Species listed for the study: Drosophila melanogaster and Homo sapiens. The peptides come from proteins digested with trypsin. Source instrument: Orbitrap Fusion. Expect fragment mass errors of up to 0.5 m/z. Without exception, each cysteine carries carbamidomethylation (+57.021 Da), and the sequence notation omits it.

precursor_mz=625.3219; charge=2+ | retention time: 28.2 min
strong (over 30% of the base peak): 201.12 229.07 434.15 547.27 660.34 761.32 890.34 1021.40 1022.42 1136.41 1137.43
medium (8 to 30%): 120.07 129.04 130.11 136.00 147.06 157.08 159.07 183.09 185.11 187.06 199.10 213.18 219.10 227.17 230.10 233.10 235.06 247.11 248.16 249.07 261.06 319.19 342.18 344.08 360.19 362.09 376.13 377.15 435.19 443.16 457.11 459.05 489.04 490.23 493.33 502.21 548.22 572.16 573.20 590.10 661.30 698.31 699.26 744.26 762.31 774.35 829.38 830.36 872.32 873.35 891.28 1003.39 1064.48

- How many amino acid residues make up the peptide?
  11 residues long.

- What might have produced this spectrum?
  1) IDMETIIDATK, probability 99%

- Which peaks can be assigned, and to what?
  761.32 (y7) | 229.07 (b2) | 1021.40 (y9) | 1136.41 (y10) | 890.34 (y8) | 201.12 (a2) | 547.27 (y5) | 660.34 (y6) | 434.15 (y4) | 1137.43 (y10 M+1) | 1022.42 (y9 M+1) | 319.19 (y3) | 762.31 (y7 M+1) | 891.28 (y8 M+1) | 129.04 (y1-H2O) | 147.06 (y1) | 572.16 (b5-H2O) | 548.22 (y5 M+1) | 360.19 (b3) | 661.30 (y6 M+1) | 489.04 (b4) | 590.10 (b5) | 342.18 (b3-H2O) | 435.19 (y4 M+1)

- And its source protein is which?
  Histone-lysine N-methyltransferase SETD1 (Set1, Q5LJZ2, Drosophila melanogaster), residues 1561 to 1571.

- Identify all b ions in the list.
  b2, b3, b4 and b5.

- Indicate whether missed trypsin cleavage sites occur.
  Count: 0.

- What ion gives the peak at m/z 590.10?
  At m/z 590.10 the ion is b5, which denotes the first 5 residues (IDMET), charge 1+.